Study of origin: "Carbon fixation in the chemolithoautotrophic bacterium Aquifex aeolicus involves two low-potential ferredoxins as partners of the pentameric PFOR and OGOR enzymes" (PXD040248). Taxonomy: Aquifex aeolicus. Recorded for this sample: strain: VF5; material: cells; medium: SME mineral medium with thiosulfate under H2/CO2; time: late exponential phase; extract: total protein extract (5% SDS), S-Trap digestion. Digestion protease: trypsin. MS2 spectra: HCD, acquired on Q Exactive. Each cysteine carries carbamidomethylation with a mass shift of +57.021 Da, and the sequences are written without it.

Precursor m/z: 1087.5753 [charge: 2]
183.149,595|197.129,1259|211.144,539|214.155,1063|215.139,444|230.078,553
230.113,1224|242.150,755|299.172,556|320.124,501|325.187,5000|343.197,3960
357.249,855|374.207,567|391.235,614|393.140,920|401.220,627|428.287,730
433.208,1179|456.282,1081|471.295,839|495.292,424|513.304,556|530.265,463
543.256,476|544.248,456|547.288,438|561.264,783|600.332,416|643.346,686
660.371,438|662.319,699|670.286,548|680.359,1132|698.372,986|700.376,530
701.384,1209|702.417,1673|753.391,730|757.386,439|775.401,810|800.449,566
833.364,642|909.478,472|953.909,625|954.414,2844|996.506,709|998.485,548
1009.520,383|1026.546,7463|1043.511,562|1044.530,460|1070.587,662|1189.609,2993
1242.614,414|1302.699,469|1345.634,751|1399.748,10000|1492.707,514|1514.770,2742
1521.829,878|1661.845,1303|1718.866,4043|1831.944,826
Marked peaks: 357.25 y3; 471.30 y4; 600.33 y5; 701.38 y6; 800.45 y7; 1026.55 y9; 1189.61 y10; 1302.70 y11; 1399.75 y12; 700.38 y12 2+; 1514.77 y13; 1661.85 y14; 1718.87 y15; 1831.94 y16; 215.14 b2; 343.20 b3; 456.28 b4; 513.30 b5; 660.37 b6; 775.40 b7; 1009.52 y9-NH3; 197.13 b2-H2O; 325.19 b3-H2O; 495.29 b5-H2O; 643.35 b6-NH3; 757.39 b7-H2O; 428.29 a4; 183.15 int(PI-CO); 211.14 int(PI); 214.16 int(QI-CO); 230.11 int(TQ); 242.15 int(QI); 299.17 int(QIG); 320.12 int(GFD); 374.21 int(PIY); 433.21 int(IGFD)
Candidate: ITQIGFDPIYPEVTENPLK
Conf.: 99%
Molecular formula: C101H156N22O31
Calculated monoisotopic mass: 2173.1307 Da
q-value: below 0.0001
Taxon: Aquifex aeolicus
Neutral mass: 2173.136 Da